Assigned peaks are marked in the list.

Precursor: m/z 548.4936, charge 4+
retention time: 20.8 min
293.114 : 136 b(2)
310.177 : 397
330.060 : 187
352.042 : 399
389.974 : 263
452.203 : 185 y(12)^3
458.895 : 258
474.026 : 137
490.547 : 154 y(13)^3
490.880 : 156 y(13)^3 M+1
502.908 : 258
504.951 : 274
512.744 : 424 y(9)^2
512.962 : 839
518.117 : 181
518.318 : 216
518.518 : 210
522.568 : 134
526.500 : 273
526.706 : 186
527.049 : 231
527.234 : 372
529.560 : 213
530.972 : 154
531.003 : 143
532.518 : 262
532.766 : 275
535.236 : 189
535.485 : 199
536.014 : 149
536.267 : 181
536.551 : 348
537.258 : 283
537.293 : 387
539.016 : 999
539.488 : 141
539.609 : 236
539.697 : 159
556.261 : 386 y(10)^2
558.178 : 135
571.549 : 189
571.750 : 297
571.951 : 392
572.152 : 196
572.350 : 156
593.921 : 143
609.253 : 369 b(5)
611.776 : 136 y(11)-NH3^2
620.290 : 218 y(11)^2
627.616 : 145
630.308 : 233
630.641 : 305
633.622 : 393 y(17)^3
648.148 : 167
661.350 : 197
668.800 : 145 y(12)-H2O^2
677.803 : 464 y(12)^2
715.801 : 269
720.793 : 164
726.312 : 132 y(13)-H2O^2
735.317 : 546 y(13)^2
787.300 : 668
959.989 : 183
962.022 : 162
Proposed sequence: YETSQLDDQSAETHSHKQS 90%
Modified residues: none
Formula: C89H135N27O38
Monoisotopic mass: 2189.9461 Da
Matched intensity: 23%
Bonds covered: 7 of 18
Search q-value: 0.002
Precursor neutral mass: 2189.945 Da
Residues the ladder does not order: Y1-E2, T3-Q5, A11-S19

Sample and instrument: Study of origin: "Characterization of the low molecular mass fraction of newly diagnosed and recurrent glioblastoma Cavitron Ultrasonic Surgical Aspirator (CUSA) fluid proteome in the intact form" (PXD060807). Material from Homo sapiens was analysed. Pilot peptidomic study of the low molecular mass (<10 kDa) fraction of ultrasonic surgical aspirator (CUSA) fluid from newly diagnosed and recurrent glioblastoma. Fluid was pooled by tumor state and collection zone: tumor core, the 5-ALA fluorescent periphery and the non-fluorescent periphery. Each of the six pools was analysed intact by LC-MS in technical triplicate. Conditions of this sample: material: CUSA fluid from tumor core; clinical group: newly diagnosed glioblastoma; extract: <10 kDa filtrate, intact peptides (FASP); pooling: pooled across patients. These peptides were analyzed without prior protease digestion. For these measurements the instrument was LTQ Orbitrap Elite.